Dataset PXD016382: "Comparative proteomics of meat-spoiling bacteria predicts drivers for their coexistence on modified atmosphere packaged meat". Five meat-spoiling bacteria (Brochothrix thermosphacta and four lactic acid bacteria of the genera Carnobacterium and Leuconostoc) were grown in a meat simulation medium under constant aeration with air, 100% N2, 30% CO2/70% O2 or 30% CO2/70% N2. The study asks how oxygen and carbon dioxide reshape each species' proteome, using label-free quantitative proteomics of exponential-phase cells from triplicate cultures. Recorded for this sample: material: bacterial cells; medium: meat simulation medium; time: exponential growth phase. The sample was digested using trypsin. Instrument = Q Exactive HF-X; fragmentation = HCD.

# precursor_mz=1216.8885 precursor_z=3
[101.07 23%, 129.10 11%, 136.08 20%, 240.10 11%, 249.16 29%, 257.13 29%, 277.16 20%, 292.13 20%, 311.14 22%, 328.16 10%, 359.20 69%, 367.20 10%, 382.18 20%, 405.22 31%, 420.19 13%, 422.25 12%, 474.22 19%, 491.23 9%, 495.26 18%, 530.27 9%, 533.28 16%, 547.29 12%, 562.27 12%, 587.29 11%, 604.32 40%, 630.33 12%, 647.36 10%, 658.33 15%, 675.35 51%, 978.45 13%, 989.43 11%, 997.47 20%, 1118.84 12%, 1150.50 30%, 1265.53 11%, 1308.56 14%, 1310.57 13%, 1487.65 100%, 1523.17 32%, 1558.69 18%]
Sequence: LYQQAAPQEGAEGEAKPADDNTVDGDFEEVDPDK (90%)
Elemental formula: C154H230N40O63
Calculated mass: 3647.6023 Da
Error: +11.3 ppm
Matched intensity: 79%
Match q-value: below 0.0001
Observed mass: 3647.644 Da
Fragment matches:
- imm. Q, 101.07
- y1-H2O, 129.10
- imm. Y, 136.08
- a2, 249.16
- int(QQ), 257.13
- b2, 277.16
- int(YQ), 292.13
- int(QQA), 328.16
- y3, 359.20
- b3, 405.22
- int(YQQ), 420.19
- y4, 474.22
- int(YQQA), 491.23
- b4, 533.28
- b5-NH3, 587.29
- b5, 604.32
- a6, 647.36
- b6-NH3, 658.33
- b6, 675.35
- y8, 978.45
- y18++, 989.43
- y10, 1150.50
- y11, 1265.53
- y25++, 1310.57
- y28++, 1487.65
- y29++, 1523.17
- y30++, 1558.69